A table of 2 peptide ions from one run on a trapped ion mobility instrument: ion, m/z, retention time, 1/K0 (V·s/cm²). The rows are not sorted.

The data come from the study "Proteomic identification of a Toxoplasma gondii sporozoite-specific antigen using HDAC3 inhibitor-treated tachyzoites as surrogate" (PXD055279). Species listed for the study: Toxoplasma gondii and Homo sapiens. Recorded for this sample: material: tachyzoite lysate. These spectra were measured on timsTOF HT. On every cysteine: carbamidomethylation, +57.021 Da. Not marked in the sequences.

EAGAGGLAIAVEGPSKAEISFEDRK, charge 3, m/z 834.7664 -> 1/K0 1.126, RT 11.3 min
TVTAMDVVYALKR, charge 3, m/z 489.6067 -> 1/K0 0.827, RT 12.9 min